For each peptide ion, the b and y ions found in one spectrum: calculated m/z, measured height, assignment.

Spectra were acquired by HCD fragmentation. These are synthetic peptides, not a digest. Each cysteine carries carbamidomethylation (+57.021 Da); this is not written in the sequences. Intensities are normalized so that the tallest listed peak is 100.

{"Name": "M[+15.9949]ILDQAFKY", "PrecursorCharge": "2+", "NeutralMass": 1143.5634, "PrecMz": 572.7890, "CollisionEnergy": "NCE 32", "msms": [[182.081, 29, "y1"], [261.127, 58, "b2"], [310.176, 89, "y2"], [374.211, 36, "b3"], [457.245, 34, "y3"], [489.238, 9, "b4"], [528.282, 21, "y4"], [617.296, 7, "b5"], [656.340, 17, "y5"], [688.333, 16, "b6"], [771.367, 67, "y6"], [835.402, 4, "b7"], [884.451, 100, "y7"], [997.535, 14, "y8"]]}

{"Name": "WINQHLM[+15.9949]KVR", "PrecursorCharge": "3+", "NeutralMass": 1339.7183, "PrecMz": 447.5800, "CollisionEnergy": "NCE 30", "msms": [[175.119, 41, "y1"], [274.187, 20, "y2"], [275.163, 4, "y4++"], [300.171, 4, "b2"], [331.705, 5, "y5++"], [400.234, 33, "y6++"], [402.282, 20, "y3"], [464.263, 13, "y7++"], [521.285, 100, "y8++"], [549.318, 22, "y4"], [577.827, 93, "y9++"], [662.402, 15, "y5"], [799.461, 23, "y6"]]}

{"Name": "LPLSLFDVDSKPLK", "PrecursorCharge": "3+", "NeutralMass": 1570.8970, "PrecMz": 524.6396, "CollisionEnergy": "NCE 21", "msms": [[147.113, 6, "y1"], [211.144, 25, "b2"], [286.692, 26, "y5++"], [324.228, 7, "b3"], [344.205, 7, "y6++"], [393.740, 32, "y7++"], [411.260, 7, "b4"], [524.787, 71, "y9++"], [572.377, 6, "y5"], [581.329, 12, "y10++"], [624.845, 37, "y11++"], [681.387, 98, "y12++"], [687.404, 21, "y6"], [713.403, 8, "b13++"], [729.914, 100, "y13++"], [786.440, 27, "b7"], [1000.535, 8, "b9"]]}

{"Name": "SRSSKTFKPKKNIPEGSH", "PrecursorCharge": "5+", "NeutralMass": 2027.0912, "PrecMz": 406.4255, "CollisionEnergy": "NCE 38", "msms": [[156.077, 100, "y1"], [243.109, 17, "y2"], [244.140, 12, "b2"], [263.616, 23, "y5++"], [273.653, 2, "b5++"], [300.130, 30, "y3"], [324.177, 10, "b6++"], [331.172, 8, "b3"], [383.224, 1, "b10+++"], [397.711, 2, "b7++"], [418.204, 21, "b4"], [425.923, 2, "b11+++"], [429.173, 19, "y4"], [461.759, 7, "b8++"], [463.937, 4, "b12+++"], [510.285, 3, "b9++"], [526.226, 23, "y5"], [546.299, 28, "b5"], [574.333, 3, "b10++"], [638.380, 2, "b11++"], [647.347, 3, "b6"], [695.402, 1, "b12++"], [794.416, 4, "b7"], [922.510, 7, "b8"]]}

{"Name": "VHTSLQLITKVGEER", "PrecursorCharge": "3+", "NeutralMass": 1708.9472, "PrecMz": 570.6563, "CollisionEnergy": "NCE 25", "msms": [[175.119, 3, "y1"], [237.135, 38, "b2"], [295.151, 1, "y5++"], [304.162, 9, "y2"], [333.682, 1, "b6++"], [338.182, 5, "b3"], [359.198, 2, "y6++"], [390.224, 2, "b7++"], [409.722, 4, "y7++"], [425.214, 1, "b4"], [433.204, 1, "y3"], [446.766, 1, "b8++"], [466.264, 2, "y8++"], [490.226, 9, "y4"], [497.290, 1, "b9++"], [522.806, 2, "y9++"], [538.298, 8, "b5"], [561.338, 2, "b10++"], [586.835, 2, "y10++"], [589.294, 12, "y5"], [610.872, 2, "b11++"], [639.382, 1, "b12++"], [643.377, 3, "y11++"], [666.357, 4, "b6"], [686.893, 14, "y12++"], [703.904, 3, "b13++"], [717.389, 5, "y6"], [737.417, 100, "y13++"], [768.425, 1, "b14++"], [779.441, 6, "b7"], [805.947, 2, "y14++"], [818.437, 12, "y7"], [892.525, 4, "b8"], [931.521, 4, "y8"], [993.573, 2, "b9"], [1044.605, 2, "y9"], [1121.668, 1, "b10"], [1172.663, 1, "y10"]]}